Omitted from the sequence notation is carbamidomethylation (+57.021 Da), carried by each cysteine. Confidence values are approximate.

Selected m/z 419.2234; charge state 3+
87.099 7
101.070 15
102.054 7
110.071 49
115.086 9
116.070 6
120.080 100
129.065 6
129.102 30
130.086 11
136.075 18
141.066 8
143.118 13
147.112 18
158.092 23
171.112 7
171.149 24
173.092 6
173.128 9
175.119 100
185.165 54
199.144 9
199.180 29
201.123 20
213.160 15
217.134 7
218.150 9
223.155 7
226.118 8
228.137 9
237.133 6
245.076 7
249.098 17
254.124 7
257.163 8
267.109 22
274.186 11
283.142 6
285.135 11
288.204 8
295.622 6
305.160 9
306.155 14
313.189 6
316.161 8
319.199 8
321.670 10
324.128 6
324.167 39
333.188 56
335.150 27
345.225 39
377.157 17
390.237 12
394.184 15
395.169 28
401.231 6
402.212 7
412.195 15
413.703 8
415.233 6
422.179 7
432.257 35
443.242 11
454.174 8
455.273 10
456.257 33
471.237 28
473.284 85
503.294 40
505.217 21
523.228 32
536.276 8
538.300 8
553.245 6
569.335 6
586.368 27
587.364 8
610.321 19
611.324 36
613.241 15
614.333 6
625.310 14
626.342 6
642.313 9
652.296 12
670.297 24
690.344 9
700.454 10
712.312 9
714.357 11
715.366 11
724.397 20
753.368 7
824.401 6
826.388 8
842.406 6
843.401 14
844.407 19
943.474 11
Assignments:
y(1) +R	175.12
y(2) +V	274.19
y(3) +A	345.23
y(4) +Q	473.28
y(5) +L	586.37
b(2) +EH	267.11
b(3) +Q	395.17
b(4) +Q	523.23
b(5) +F	670.30
y(1)-NH3	158.09
y(2)-NH3	257.16
y(4)-H2O	455.27
y(4)-NH3	456.26
b(2)-H2O	249.10
b(3)-H2O	377.16
b(4)-H2O	505.22
a(1)	102.05
int LQA	313.19
int HQQ	394.18
immonium Q	101.07
immonium H	110.07
immonium F	120.08
Sequence: EHQQFLQAVR
Match probability: 99%
Other candidates: none close
Mods: none; Elemental formula: C55H86N18O16; Calculated monoisotopic mass: 1254.6469 Da; Mass error: +1.2 ppm; Explained intensity: 40%; Bond coverage: 8 of 9; Protein: Transcription initiation factor TFIID complex subunit TAF6 (TAF6, S8GV22); Location: 386-395; Taxon: Toxoplasma gondii; Observed mass: 1254.648 Da; Residues whose order the peaks leave open: E1-H2

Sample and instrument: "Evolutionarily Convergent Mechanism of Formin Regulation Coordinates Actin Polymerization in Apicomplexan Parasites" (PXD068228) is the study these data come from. This one is from Toxoplasma gondii ME49. Conditions of this sample: strain: ME49; extract: in-gel tryptic digest. Enzyme: trypsin. Acquisition was done on Orbitrap Eclipse.